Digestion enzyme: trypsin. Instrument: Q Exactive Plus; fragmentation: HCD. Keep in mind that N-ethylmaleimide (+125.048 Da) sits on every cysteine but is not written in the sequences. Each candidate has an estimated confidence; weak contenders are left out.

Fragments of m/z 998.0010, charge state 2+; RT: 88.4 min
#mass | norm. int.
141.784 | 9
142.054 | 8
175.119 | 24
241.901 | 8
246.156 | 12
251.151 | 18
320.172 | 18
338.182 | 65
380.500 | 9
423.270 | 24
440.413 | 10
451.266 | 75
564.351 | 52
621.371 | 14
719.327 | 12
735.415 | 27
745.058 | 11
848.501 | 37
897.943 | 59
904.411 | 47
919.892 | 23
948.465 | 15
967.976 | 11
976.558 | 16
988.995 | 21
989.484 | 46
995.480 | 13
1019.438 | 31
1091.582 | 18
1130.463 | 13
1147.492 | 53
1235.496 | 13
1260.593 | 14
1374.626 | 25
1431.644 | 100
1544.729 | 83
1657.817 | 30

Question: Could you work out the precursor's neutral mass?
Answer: Evaluating 2 × (m/z − 1.00728) gives 1993.987 Da.

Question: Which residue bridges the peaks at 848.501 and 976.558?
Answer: The distance between the peaks is 128.057, which fits the residue mass of glutamine (Q), 128.059.

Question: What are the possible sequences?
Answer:
1. VTHLLGNIQN(+0.98)GQQSEEAR: 99%

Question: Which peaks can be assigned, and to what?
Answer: y1 at 175.119, y2 at 246.156, int(HL) at 251.151, b3-H2O at 320.172, b3 at 338.182, a4 at 423.270, b4 at 451.266, b5 at 564.351, b6 at 621.371, y6 at 719.327, b7 at 735.415, b8 at 848.501, y16 2+ at 897.943, y8 at 904.411, y17 2+ at 948.465, b9 at 976.558, precursor-H2O 2+ at 988.995, precursor-NH3 2+ at 989.484, y9 at 1019.438, b10 at 1091.582, y10-NH3 at 1130.463, y10 at 1147.492, y11 at 1260.593, y12 at 1374.626, y13 at 1431.644, y14 at 1544.729, y15 at 1657.817

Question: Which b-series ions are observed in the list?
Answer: b3, b4, b5, b6, b7, b8, b9 and b10.

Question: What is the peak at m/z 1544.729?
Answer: That peak, m/z 1544.729, is y14: the last 14 residues (LGNIQNGQQSEEAR), charge 1+.

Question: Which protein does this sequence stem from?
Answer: FI07923p (Karybeta3, Q9VN44), residues 39 to 56.